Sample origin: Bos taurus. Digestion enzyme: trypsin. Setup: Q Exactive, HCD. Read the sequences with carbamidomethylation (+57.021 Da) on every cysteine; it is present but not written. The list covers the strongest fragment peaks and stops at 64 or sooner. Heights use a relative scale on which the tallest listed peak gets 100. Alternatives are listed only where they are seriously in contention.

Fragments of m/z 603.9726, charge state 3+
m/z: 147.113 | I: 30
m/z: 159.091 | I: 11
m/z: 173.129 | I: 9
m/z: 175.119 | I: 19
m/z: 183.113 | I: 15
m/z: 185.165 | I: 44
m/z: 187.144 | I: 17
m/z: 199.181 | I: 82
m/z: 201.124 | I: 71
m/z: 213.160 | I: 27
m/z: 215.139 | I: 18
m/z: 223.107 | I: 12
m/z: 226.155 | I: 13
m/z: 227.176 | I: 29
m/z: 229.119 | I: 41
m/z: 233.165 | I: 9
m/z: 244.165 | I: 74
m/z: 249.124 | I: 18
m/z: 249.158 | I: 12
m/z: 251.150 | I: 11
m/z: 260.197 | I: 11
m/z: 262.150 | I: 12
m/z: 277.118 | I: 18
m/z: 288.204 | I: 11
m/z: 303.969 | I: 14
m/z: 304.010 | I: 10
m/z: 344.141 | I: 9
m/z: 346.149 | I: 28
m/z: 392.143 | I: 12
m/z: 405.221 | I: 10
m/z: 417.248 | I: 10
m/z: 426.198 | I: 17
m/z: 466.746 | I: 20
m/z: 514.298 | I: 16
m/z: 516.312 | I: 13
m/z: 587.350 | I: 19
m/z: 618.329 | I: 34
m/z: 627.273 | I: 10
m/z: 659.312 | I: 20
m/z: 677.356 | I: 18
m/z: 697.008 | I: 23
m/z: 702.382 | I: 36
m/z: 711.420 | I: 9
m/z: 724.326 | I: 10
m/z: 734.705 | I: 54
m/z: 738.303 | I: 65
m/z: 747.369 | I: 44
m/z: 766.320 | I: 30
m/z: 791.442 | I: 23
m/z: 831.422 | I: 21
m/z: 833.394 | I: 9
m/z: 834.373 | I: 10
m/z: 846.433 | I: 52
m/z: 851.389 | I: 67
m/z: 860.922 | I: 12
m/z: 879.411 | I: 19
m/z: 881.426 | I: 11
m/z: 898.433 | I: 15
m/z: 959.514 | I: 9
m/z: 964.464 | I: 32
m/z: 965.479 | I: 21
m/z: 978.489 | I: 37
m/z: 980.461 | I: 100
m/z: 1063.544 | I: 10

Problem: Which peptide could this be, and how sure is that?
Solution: LHDEDQLLVEGMSVPK (near certain)

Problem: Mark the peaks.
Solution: [(147.113, "y(1)"), (244.165, "y(2)"), (618.329, "y(6)"), (747.369, "y(7)"), (846.433, "y(8)"), (959.514, "y(9)"), (251.150, "b(2)"), (738.303, "b(6)"), (851.389, "b(7)"), (426.198, "b(7)^2"), (964.464, "b(8)"), (1063.544, "b(9)"), (226.155, "y(2)-18"), (834.373, "b(7)-17")]
Likely interfering peptide: EVFEDAVEIR (2+), giving y(1) 175.119, b(2) 229.119, y(2) 288.204, y(3) 417.248, y(4) 516.312, y(5) 587.350, y(6) 702.382, y(7) 831.422, y(8) 978.489